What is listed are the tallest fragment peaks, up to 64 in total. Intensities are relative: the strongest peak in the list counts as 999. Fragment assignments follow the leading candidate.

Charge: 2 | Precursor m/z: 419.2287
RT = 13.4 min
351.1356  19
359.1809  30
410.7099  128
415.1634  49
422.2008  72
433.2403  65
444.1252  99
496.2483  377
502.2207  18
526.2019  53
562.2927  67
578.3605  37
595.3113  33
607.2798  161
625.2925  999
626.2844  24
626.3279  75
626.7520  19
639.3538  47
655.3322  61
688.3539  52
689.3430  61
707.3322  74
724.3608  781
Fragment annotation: 410.7099 parent-NH3++ | 422.2008 y3-NH3+ | 496.2483 y4+ | 562.2927 b5+ | 607.2798 y5-H2O+ | 625.2925 y5+ | 707.3322 y6-NH3+ | 724.3608 y6+
Likeliest peptide: IVEGYTR, confident, 99%
Error: +4.3 ppm; Intensity explained: 78%; Bonds covered: 4 of 6; Species: Flavobacterium johnsoniae; Stretches of unproven order: G4-Y5, T6-R7

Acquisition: Sample source (organism): Flavobacterium johnsoniae. Sample conditions: medium: CYE medium. The protease here was trypsin. Acquisition was done on timsTOF Pro.